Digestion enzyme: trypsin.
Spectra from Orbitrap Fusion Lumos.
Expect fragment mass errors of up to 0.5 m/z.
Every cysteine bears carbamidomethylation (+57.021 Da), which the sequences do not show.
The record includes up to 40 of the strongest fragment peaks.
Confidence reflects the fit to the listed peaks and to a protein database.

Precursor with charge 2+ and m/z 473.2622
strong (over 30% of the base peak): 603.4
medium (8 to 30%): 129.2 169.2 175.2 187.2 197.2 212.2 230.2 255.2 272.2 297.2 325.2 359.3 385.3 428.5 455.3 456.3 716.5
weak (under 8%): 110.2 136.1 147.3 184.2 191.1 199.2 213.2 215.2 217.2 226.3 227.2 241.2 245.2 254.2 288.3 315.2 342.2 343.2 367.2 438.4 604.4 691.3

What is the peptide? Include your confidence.
AGTIMISPR 99%

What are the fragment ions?
129.2 b2 | 175.2 y1 | 212.2 b3-H2O | 230.2 b3 | 254.2 y2-H2O | 255.2 y2-NH3 | 272.2 y2 | 315.2 a4 | 325.2 b4-H2O | 342.2 y3-NH3 | 343.2 b4 | 359.3 y3 | 455.3 y4-NH3 | 456.3 b5-H2O | 603.4 y5 | 604.4 y5 13C | 716.5 y6

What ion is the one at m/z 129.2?
The ion b2 gives the peak at m/z 129.2; it corresponds to the first 2 residues (AG), charge 1+.

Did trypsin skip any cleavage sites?
Missed cleavages: none.

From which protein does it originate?
Uncharacterized protein (SPN3US_0117, G5DEL0), residues 120 to 128.